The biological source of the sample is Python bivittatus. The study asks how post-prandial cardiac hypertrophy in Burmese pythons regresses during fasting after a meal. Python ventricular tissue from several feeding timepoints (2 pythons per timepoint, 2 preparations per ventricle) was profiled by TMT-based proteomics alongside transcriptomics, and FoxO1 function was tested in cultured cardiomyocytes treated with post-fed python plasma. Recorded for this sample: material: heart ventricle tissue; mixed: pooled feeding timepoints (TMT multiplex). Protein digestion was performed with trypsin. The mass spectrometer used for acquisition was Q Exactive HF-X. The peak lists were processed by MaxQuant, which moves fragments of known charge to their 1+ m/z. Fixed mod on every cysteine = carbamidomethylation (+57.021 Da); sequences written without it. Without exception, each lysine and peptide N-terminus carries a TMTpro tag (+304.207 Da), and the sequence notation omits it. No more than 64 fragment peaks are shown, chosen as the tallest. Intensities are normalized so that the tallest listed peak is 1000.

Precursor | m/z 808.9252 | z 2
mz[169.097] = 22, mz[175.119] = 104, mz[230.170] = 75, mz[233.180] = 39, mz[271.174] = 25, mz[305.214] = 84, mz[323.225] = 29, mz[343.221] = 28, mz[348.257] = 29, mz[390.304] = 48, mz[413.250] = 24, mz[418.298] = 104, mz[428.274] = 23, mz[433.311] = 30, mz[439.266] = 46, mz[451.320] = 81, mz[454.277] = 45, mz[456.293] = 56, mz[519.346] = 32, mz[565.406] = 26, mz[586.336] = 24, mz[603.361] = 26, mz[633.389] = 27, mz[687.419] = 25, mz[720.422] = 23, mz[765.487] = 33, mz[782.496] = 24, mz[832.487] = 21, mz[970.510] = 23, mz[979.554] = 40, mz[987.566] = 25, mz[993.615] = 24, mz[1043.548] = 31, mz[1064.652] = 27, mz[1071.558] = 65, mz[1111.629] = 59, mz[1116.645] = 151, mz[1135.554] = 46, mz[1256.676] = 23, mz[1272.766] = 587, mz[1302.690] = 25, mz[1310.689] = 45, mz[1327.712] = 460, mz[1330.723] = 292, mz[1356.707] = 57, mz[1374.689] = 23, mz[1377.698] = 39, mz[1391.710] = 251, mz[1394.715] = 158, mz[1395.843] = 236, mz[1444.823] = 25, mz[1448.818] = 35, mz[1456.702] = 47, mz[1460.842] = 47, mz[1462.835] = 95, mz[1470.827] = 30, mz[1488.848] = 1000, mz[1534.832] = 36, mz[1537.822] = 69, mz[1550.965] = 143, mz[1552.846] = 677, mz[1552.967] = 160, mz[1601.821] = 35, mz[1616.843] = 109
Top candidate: LTNSM(ox)M(ox)FPAIR [probable, 90%]
Mods: oxidation on M5 and oxidation on M6 | Elemental formula: C64[13C]7H118N16[15N]2O20S2 | Mass error: -1.7 ppm | Cleavages seen: 7 of 10 | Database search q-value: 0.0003 | Protein match: NAD(P)H oxidoreductase RTN4IP1, mitochondrial (RTN4IP1, A0A9F2NHS3) | Protein positions: 64-74
Fragment assignments:
  175.12 y1
  271.17 y2-NH3
  305.21 tag ion
  390.30 a1
  418.30 b1
  439.27 y4-NH3
  456.29 y4
  519.35 b2
  586.34 y5-NH3
  603.36 y5
  633.39 b3
  720.42 b4
  1135.55 y10-CH4SO
  1616.84 precursor